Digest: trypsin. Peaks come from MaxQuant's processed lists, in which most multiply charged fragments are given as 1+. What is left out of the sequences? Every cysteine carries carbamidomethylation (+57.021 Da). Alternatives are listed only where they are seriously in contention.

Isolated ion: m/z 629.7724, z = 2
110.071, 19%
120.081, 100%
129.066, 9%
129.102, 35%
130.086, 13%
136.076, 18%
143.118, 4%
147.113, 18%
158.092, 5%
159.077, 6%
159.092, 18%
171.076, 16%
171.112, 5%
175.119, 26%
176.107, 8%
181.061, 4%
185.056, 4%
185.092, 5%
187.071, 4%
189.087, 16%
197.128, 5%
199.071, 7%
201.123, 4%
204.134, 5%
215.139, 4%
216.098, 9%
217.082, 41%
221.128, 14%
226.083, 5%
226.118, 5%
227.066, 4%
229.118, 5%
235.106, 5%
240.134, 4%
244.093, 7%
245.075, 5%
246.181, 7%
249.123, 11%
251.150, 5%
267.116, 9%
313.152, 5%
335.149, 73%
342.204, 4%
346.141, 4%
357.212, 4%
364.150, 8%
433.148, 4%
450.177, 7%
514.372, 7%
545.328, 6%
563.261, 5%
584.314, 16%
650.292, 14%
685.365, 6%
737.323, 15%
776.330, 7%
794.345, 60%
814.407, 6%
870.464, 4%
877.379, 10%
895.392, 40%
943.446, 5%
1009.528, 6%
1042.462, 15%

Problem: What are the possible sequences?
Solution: TDFTGSSIDCR
Confidence: secure
Runners-up: nothing close

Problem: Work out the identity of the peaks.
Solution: imm F = 120.081, y(1)-NH3 = 158.092, TG internal = 159.077, y(1) = 175.119, a(2) = 189.087, b(2)-H2O = 199.071, SI internal = 201.123, b(2) = 217.082, FT-CO internal = 221.128, ID internal = 229.118, FT internal = 249.123, y(2) = 335.149, b(3)-H2O = 346.141, b(3) = 364.150, y(3)-NH3 = 433.148, y(3) = 450.177, y(4) = 563.261, y(5) = 650.292, y(6) = 737.323, y(7)-H2O = 776.330, y(7) = 794.345, y(8)-H2O = 877.379, y(8) = 895.392, y(9) = 1042.462